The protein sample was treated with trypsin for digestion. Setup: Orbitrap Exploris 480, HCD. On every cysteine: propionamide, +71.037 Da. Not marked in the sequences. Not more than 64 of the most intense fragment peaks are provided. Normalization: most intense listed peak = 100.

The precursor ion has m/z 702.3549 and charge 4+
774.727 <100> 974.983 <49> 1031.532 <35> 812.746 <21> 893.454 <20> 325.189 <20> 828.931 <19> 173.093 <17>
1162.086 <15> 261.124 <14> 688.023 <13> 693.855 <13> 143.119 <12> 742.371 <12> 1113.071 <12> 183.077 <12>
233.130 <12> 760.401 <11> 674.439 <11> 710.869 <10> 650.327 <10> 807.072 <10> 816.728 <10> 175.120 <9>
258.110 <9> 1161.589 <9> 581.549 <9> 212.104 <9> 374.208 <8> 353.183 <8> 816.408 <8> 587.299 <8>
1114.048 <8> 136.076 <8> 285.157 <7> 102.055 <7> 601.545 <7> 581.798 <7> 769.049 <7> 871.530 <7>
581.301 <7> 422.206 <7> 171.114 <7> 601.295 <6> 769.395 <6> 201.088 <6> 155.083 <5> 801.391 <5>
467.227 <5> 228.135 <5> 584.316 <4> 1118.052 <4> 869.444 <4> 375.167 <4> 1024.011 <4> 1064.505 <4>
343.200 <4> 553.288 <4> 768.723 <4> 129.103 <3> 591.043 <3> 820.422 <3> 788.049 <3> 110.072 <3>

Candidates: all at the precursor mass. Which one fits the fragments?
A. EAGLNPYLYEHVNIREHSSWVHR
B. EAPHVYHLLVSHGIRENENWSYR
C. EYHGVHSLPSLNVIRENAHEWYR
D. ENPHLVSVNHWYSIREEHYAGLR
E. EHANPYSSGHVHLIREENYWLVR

Option A.

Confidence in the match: 0.99
Assigned peaks: [(102.06, "a1"), (110.07, "immonium H"), (136.08, "immonium Y"), (143.12, "int(GL-CO)"), (171.11, "int(GL)"), (173.09, "a2"), (175.12, "y1"), (183.08, "b2-H2O"), (201.09, "b2"), (212.10, "int(NP)"), (228.14, "int(LN)"), (233.13, "int(PY-CO)"), (258.11, "b3"), (261.12, "int(PY)"), (285.16, "int(GLN)"), (325.19, "int(LNP)"), (353.18, "b4-H2O"), (374.21, "int(PYL)"), (375.17, "int(NPY)"), (467.23, "b5-H2O"), (650.33, "y15³⁺"), (688.02, "y16³⁺"), (710.87, "y11²⁺"), (742.37, "y17³⁺"), (760.40, "y12²⁺"), (774.73, "y18³⁺"), (812.75, "y19³⁺"), (820.42, "y13-NH3²⁺"), (828.93, "y13²⁺"), (869.44, "y21³⁺"), (893.45, "y14²⁺"), (974.98, "y15²⁺"), (1031.53, "y16²⁺"), (1113.07, "y17²⁺"), (1161.59, "y18²⁺"), (1162.09, "y18²⁺ iso1")]